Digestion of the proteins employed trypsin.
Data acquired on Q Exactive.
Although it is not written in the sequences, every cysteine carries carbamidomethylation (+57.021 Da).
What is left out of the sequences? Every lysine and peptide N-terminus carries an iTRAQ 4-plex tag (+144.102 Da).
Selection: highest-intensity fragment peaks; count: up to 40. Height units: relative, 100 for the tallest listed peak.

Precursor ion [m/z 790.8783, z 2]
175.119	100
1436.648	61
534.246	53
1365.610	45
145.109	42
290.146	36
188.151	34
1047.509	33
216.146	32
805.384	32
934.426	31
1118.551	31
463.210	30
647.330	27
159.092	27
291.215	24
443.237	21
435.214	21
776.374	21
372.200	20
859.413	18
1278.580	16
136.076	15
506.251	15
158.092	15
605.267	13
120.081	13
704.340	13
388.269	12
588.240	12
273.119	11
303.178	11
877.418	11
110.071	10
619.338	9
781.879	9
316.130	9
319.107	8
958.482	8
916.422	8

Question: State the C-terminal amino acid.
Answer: Arginine (R)

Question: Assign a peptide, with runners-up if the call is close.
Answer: ASCALETVWEDR (very high)

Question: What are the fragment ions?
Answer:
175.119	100 y1
1436.648	61 unassigned
534.246	53 b4
1365.610	45 y11
145.109	42 cleaved tag
290.146	36 y2
188.151	34 a1
1047.509	33 y8
216.146	32 b1
805.384	32 y6
934.426	31 y7
1118.551	31 y9
463.210	30 b3
647.330	27 b5
159.092	27 imm(W)
291.215	24 unassigned
443.237	21 unassigned
435.214	21 a3
776.374	21 b6
372.200	20 unassigned
859.413	18 b7-18
1278.580	16 y10
136.076	15 unassigned
506.251	15 a4
158.092	15 y1-17
605.267	13 y4
120.081	13 unassigned
704.340	13 y5
388.269	12 unassigned
588.240	12 y4-17
273.119	11 y2-17
303.178	11 b2
877.418	11 b7
110.071	10 unassigned
619.338	9 a5
781.879	9 p-18^2
316.130	9 internal-WE
319.107	8 internal-SCA
958.482	8 b8-18
916.422	8 y7-18